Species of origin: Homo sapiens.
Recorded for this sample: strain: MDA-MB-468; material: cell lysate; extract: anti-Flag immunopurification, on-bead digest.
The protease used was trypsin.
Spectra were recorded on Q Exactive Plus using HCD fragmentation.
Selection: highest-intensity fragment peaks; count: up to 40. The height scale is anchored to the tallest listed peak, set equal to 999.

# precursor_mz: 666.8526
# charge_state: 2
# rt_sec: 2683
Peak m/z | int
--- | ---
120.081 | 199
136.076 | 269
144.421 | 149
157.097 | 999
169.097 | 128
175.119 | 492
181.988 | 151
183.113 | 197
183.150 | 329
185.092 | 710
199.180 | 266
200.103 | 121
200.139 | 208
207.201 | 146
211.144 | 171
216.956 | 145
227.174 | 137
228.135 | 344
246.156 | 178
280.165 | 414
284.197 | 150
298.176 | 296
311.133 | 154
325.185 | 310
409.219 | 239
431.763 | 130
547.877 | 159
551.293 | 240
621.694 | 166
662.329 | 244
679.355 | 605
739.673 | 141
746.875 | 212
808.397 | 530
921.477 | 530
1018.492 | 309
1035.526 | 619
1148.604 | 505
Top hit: SPLNLEQAAYAR
Probability: 99%
Mass error: +5.5 ppm | Matched intensity: 77% | Bonds covered: 9 of 11 | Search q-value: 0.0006 | Taxon: Homo sapiens | Measured neutral mass: 1331.691 Da | Order not shown by the fragments: S1-P2
Assignments: 157.10 is a2, 185.09 is b2, 1035.53 is y9, 679.36 is y6, 808.40 is y7, 921.48 is y8, 1148.60 is y10, 175.12 is y1, 280.17 is b3-H2O, 228.14 is internal LN, 183.15 is internal PL-CO, 325.19 is internal PLN, 1018.49 is y9-NH3, 298.18 is b3, 136.08 is imm. Y, 662.33 is y6-NH3, 551.29 is y5, 409.22 is y3, 200.14 is internal LN-CO, 246.16 is y2, 211.14 is internal PL, 200.10 is internal QA